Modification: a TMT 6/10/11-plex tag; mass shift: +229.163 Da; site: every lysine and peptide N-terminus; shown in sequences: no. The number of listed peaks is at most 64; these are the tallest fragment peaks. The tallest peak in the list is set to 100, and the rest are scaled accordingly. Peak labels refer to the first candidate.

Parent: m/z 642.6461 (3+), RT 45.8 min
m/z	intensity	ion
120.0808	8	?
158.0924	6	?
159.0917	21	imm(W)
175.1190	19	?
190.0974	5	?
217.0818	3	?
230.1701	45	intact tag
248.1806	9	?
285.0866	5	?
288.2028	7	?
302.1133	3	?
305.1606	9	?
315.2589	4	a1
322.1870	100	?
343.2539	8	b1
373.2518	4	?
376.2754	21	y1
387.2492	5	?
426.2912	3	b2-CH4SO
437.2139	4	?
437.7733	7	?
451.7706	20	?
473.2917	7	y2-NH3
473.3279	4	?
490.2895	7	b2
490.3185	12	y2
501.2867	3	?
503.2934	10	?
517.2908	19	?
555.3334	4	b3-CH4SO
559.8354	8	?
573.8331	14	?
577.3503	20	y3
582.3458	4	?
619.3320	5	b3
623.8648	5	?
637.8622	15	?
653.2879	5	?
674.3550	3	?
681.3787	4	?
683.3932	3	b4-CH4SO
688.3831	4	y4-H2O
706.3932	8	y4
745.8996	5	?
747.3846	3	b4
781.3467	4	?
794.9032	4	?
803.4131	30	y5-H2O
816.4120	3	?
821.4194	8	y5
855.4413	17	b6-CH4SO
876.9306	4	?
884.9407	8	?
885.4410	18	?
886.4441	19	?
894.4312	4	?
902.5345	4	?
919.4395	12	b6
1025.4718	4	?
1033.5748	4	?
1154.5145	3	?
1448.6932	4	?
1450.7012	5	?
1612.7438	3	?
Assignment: LM[+15.9949]EQGDWDESNK (confidence 99%)
Mods: oxidation on M2
Molecular formula: C76[13C]8H130N18[15N]2O29S
Monoisotopic mass: 1924.9242 Da
From protein: Oxysterol-binding protein (Osbp, O18397)
Taxon: Drosophila melanogaster
Precursor neutral mass: 1924.916 Da

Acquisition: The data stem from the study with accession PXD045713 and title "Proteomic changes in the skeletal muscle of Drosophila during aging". Material from Drosophila melanogaster was analysed. Recorded for this sample: run type: fraction series; strain: w1118; material: thorax (skeletal muscle), male; mixed conditions: age 1 week and 8 weeks; fraction: 9. Protein cleavage by trypsin. For these measurements the instrument was Orbitrap Fusion and fragmentation was done by HCD.